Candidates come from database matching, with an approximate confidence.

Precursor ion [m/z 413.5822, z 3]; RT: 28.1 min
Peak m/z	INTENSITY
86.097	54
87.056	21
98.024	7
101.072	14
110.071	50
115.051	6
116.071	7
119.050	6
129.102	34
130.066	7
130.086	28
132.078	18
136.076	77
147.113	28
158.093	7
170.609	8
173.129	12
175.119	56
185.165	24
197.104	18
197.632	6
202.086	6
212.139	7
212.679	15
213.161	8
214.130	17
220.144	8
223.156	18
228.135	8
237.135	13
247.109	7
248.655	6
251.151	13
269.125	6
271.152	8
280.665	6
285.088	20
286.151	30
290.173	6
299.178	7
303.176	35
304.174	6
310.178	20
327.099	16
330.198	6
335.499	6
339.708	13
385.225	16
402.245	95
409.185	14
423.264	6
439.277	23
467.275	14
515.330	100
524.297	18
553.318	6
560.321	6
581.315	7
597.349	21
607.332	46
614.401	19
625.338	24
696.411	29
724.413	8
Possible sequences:
1. GRGPVGTVLVQR (prob. 0.99)
Modified residues: none | Elemental formula: C53H95N19O15 | Precursor mass error: -0.6 ppm | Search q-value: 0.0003 | Observed mass: 1237.725 Da
Ion assignments: 86.097 = Imm-L/I; 101.072 = Imm-Q; 158.093 = y1-NH3+; 175.119 = y1+; 185.165 = VL-CO internal; 197.104 = b2-NH3+; 213.161 = VL internal; 214.130 = b2+; 228.135 = VQ internal; 271.152 = b3+; 286.151 = y2-NH3+; 303.176 = y2+; 304.174 = b7-H2O++; 385.225 = y3-NH3+; 402.245 = y3+; 439.277 = a5+; 467.275 = b5+; 515.330 = y4+; 524.297 = b6+; 597.349 = a7+; 607.332 = b7-H2O+; 614.401 = y5+; 625.338 = b7+; 724.413 = b8+

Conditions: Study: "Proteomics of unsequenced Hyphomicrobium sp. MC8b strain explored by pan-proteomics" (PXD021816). The biological source of the sample is Hyphomicrobium sp. MC8b. Proteins were cut into peptides with trypsin. Data were collected on Q Exactive HF.